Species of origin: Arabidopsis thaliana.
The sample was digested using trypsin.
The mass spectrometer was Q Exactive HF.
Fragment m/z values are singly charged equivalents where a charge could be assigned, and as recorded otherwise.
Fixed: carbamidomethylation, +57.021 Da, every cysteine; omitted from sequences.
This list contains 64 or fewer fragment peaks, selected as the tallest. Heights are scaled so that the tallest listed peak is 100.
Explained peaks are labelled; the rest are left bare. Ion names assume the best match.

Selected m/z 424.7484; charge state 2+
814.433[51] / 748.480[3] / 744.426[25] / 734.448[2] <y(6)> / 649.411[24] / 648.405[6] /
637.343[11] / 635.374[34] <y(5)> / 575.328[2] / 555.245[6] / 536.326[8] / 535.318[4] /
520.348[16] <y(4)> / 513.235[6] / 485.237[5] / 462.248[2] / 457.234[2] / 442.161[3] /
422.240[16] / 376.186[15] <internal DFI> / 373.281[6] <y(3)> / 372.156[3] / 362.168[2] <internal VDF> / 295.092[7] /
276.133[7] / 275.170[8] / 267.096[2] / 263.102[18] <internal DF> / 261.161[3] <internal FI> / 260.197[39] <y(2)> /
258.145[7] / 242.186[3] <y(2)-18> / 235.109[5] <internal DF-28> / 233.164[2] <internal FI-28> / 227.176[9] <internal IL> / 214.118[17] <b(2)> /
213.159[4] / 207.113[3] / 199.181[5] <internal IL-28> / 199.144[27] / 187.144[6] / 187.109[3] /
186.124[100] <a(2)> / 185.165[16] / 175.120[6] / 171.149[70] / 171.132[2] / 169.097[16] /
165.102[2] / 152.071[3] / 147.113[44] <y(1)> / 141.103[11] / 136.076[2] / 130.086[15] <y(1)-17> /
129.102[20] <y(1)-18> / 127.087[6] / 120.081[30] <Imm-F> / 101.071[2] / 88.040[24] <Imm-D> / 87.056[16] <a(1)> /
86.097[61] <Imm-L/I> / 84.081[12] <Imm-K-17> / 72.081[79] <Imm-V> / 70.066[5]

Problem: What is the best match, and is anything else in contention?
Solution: NVDFILK [0.99]

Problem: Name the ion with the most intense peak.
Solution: m/z 186.124 represents a(2), namely the first 2 residues (NV), charge 1+, minus CO.

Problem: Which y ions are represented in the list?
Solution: y1, y2, y3, y4, y5 and y6.